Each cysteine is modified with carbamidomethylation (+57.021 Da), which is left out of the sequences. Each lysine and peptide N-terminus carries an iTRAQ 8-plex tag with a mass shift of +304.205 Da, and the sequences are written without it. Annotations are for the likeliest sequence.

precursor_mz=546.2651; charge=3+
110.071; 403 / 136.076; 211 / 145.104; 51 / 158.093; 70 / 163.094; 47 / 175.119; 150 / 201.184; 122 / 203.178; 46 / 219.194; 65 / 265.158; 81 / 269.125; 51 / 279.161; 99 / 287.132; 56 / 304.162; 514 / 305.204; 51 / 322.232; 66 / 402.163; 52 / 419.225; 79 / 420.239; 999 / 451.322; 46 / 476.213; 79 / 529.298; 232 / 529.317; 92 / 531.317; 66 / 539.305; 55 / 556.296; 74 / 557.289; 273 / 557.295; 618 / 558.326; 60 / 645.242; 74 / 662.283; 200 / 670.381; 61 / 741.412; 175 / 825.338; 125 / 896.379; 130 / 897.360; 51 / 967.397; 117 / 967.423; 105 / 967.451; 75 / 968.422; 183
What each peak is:
175.119,y1 +R
304.162,y2 +E
476.213,y4 +GN(deam)
662.283,y6 +GE
825.338,y7 +Y
896.379,y8 +A
967.423,y9 +A
420.239,b1 +D
557.295,b2 +H
670.381,b3 +I
741.412,b4 +A
158.093,y1-NH3
287.132,y2-NH3
402.163,y3-NH3
645.242,y6-NH3
529.298,a2
110.071,imm. H
136.076,imm. Y
Rank 1: DHIAAYGEGN(deam)ER
Est. probability: 99%
Elemental formula: C62[13C]7H105N20[15N]O25
Monoisotopic mass: 1635.7796 Da
Error: -3.7 ppm
Backbone bonds with an ion: 9 of 11
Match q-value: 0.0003
Observed mass: 1635.773 Da
Order not fixed by the main ion series: G7-E8, G9-N10

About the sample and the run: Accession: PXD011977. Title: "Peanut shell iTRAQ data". The sample was taken from Arachis hypogaea. Conditions of this sample: run type: fraction series; material: shell; extract: high-pH reversed-phase peptide fraction; itraq channels: mixed treatment conditions. The protease here was trypsin. Note that the instrument was TripleTOF 5600.